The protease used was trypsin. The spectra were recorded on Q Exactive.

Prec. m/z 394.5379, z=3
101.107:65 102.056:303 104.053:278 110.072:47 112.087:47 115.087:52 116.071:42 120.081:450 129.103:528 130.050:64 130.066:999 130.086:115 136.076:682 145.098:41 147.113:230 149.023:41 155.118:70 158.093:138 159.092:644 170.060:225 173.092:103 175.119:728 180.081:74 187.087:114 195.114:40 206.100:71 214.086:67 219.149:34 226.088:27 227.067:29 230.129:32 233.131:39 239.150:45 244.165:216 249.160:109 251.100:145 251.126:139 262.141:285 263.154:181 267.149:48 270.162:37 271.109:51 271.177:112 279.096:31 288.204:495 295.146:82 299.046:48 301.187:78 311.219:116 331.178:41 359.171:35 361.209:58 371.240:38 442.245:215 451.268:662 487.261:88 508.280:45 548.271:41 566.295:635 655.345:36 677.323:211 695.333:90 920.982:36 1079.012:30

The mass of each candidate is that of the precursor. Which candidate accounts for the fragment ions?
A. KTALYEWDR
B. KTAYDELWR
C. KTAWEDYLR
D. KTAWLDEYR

The answer is C, KTAWEDYLR.

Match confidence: secure
Interpreted peaks:
175.119	y1
288.204	y2
451.268	y3
566.295	y4
695.333	y5
301.187	b3
158.093	y1-NH3
271.177	y2-NH3
677.323	y5-H2O
101.107	a1
145.098	int TA-CO
173.092	int TA
279.096	int DY
359.171	int TAW
102.056	immonium E
112.087	immonium R-NH3
136.076	immonium Y
159.092	immonium W